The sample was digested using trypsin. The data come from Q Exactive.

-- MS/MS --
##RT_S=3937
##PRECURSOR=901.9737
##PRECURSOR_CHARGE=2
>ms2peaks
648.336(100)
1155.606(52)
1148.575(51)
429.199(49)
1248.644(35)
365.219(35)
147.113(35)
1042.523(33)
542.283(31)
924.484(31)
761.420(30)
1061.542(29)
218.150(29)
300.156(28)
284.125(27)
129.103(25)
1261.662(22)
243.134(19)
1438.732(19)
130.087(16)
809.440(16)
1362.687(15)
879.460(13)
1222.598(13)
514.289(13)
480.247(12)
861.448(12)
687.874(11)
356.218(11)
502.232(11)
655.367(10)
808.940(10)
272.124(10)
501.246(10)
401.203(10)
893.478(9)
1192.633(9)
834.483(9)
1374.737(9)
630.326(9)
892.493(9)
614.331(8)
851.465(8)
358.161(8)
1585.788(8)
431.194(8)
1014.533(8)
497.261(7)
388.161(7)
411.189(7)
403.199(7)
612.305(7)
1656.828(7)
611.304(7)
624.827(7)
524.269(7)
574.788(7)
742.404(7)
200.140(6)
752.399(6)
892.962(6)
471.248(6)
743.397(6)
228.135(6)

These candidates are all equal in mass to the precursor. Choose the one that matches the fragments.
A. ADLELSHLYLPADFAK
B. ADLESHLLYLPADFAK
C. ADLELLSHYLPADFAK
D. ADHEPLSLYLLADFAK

C, peptide ADLELLSHYLPADFAK.

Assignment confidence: 0.99
Ions assigned: 129.103 is y1-18, 130.087 is y1-17, 147.113 is y1, 200.140 is y2-18, 218.150 is y2, 243.134 is internal LE, 284.125 is internal PAD, 300.156 is b3, 356.218 is internal LEL, 358.161 is internal DLE, 365.219 is y3, 388.161 is internal SHY, 401.203 is a4, 411.189 is b4-18, 429.199 is b4, 431.194 is internal PADF, 471.248 is internal DLEL, 480.247 is y4, 501.246 is internal LSHY, 502.232 is internal PADFA, 514.289 is a5, 524.269 is b5-18, 542.283 is b5, 574.788 is y10^2, 630.326 is y6-18, 648.336 is y6, 655.367 is b6, 687.874 is y12^2, 742.404 is b7, 743.397 is b7+i, 752.399 is y13^2, 761.420 is y7, 808.940 is y14^2, 809.440 is y14^2+i, 851.465 is a8, 861.448 is b8-18, 879.460 is b8, 892.962 is p-18^2, 893.478 is p-18^2+i, 924.484 is y8, 1014.533 is a9, 1042.523 is b9, 1061.542 is y9, 1148.575 is y10, 1155.606 is b10, 1261.662 is y11, 1374.737 is y12, 1438.732 is b13, 1585.788 is b14, 1656.828 is b15